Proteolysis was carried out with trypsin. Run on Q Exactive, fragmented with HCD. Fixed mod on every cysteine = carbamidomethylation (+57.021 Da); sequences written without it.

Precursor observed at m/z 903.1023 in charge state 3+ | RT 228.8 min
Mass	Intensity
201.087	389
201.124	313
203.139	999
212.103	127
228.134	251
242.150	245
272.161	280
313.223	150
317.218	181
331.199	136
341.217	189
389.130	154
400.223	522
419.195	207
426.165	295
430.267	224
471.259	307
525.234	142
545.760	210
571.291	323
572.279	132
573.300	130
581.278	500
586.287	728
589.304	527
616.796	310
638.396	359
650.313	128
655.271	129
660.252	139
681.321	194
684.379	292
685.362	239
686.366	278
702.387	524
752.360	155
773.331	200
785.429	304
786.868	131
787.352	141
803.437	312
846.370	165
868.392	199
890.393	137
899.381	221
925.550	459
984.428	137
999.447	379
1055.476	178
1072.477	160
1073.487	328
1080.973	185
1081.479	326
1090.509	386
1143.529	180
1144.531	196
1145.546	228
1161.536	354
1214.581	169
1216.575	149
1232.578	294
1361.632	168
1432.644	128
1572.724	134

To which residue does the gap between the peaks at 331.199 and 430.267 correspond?
Between the peaks lies a gap of 99.068, matching valine (V), for which the residue mass is 99.068.

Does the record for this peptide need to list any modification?
Yes, namely oxidation on M4.

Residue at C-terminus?
It is alanine (A).

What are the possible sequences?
{"TVAM[Oxidation]GLLTGDDAAEAGTYFDYVVGALA": 0.99}

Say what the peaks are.
203.139 → y2
331.199 → y4
430.267 → y5
201.124 → b2
272.161 → b3
419.195 → b4
589.304 → b6
702.387 → b7
803.437 → b8
1090.509 → b11
1161.536 → b12
1232.578 → b13
1361.632 → b14
1432.644 → b15
571.291 → b6-H2O
684.379 → b7-H2O
785.429 → b8-H2O
1143.529 → b12-H2O
1214.581 → b13-H2O
1572.724 → b17-H2O
228.134 → internal VGA
242.150 → internal GAL
341.217 → internal VGAL
389.130 → internal TGDD
426.165 → internal YFD
525.234 → internal FDYV
1144.531 → b12-H2O M+1

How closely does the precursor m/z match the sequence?
The computed m/z is 903.0984; the error is therefore +4.3 ppm.

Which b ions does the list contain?
b2, b3, b4, b6, b7, b8, b11, b12, b13, b14 and b15.

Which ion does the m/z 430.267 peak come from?
The peak at m/z 430.267 is the ion y5, which here means the last 5 residues (VGALA), charge 1+.